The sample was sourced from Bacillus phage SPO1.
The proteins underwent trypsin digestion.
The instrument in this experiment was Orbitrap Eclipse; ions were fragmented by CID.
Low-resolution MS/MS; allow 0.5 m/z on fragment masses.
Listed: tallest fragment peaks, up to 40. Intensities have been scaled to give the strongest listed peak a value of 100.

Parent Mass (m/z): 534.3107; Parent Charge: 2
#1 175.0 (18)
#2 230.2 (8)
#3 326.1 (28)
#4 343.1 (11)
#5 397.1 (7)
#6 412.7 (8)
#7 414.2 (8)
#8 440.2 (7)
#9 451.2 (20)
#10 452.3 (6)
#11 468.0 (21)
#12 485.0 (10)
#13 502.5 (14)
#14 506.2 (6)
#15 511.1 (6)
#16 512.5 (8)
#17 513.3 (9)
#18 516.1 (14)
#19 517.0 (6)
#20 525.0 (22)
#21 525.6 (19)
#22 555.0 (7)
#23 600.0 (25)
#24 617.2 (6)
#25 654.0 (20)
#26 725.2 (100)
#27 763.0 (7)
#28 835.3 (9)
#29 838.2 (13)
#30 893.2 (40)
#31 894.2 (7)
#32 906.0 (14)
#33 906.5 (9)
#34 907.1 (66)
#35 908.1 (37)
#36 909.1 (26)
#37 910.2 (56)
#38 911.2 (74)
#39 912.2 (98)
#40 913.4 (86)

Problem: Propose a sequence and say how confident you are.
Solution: {"[+304.2071]-YSVAPAR": "98%"}

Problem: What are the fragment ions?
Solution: 175.0 (y1), 326.1 (y3-NH3), 343.1 (y3), 397.1 (y4-NH3), 414.2 (y4), 440.2 (a1), 468.0 (b1), 513.3 (y5), 525.0 (parent-H2O++), 555.0 (b2), 600.0 (y6), 654.0 (b3), 725.2 (b4), 893.2 (b6), 894.2 (b6 M+1)

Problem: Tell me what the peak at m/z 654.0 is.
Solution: At m/z 654.0: b3, corresponding to the first 3 residues (YSV), charge 1+.

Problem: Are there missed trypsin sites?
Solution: None.

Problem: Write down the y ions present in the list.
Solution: y1, y3, y4, y5 and y6.

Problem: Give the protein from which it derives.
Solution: Gp32.4 (32.4, B6V2K1), residues 204 to 210.